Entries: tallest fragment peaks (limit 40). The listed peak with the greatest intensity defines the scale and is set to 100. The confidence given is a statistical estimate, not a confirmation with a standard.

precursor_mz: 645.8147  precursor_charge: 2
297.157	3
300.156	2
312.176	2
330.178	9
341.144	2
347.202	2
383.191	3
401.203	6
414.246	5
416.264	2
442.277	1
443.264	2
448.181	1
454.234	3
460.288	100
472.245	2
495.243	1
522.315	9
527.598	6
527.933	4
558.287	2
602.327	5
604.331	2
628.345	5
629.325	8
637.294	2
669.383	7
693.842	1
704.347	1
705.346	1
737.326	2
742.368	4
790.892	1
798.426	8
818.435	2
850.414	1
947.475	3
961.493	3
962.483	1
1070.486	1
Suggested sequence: AGSNYEFPIHR
Probability: 0.90
Modified residues: none | Molecular formula: C58H83N17O17 | Theoretical neutral mass: 1289.6153 Da | Precursor mass error: -0.3 ppm | Intensity explained: 14% | Cleavages seen: 5 of 10 | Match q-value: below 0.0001 | Source protein: Uncharacterized protein (MXAN_4430, Q1D422) | Taxon: Myxococcus xanthus | Precursor neutral mass: 1289.615 Da | Residues the ladder does not order: A1-N4, P8-I9, H10-R11
Fragment matches: 312.18 (y2), 472.25 (y7-H2O++), 522.32 (y4), 669.38 (y5), 798.43 (y6), 961.49 (y7)

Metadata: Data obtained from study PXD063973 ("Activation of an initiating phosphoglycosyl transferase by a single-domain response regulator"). The material is from Myxococcus xanthus DK 1622. Recorded for this sample: strain: DK1622 background; material: cells. Proteolysis: trypsin. Instrument = Orbitrap Exploris 480; fragmentation = HCD.